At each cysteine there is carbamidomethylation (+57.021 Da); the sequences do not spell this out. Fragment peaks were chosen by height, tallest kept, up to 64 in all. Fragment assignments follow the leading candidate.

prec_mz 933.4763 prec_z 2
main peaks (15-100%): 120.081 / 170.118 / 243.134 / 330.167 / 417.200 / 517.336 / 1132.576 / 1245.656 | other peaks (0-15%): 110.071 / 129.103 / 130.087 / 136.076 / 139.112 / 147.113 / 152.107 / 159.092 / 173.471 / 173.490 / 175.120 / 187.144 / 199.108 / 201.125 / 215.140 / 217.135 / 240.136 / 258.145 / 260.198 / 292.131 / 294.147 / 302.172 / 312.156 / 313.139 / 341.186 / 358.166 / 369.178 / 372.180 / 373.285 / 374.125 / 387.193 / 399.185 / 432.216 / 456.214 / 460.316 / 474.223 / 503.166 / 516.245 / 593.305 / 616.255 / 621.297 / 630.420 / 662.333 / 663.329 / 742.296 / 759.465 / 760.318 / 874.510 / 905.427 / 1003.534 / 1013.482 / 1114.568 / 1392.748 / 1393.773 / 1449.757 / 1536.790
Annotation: 147.113 y(1) | 260.198 y(2) | 373.285 y(3) | 460.316 y(4) | 517.336 y(5) | 630.420 y(6) | 759.465 y(7) | 1003.534 y(9) | 1132.576 y(10) | 1245.656 y(11) | 1392.748 y(12) | 1449.757 y(13) | 1536.790 y(14) | 330.167 b(2) | 417.200 b(3) | 474.223 b(4) | 621.297 b(5) | 129.103 y(1)-H2O | 130.087 y(1)-NH3 | 1114.568 y(10)-H2O | 312.156 b(2)-H2O | 313.139 b(2)-NH3 | 399.185 b(3)-H2O | 456.214 b(4)-H2O | 302.172 a(2) | 201.125 int SI | 215.140 int IE-CO | 240.136 int LGS-H2O | 243.134 int IE | 258.145 int LGS | 292.131 int SGF | 372.180 int IEE | 503.166 int EEDE | 120.081 imm. F
Sequences that fit:
1. DK[hydroxyisobutyryl]SGFIEEDELGSILK (high)
Modifications: hydroxyisobutyrylation on K2 | Chemical formula: C82H132N18O31 | Calculated mass: 1864.9306 Da | Precursor mass error: +4.0 ppm | Matched intensity: 57% | Backbone bonds with an ion: 13 of 15 | Organism: Mus musculus | Precursor neutral mass: 1864.938 Da | Stretches of unproven order: D1-K2, E8-D9

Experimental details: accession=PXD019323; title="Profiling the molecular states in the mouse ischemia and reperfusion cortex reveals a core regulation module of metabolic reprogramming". Sample species: Mus musculus. Peptides were produced with trypsin as the protease. Spectra were acquired by HCD fragmentation; the instrument was Q Exactive Plus.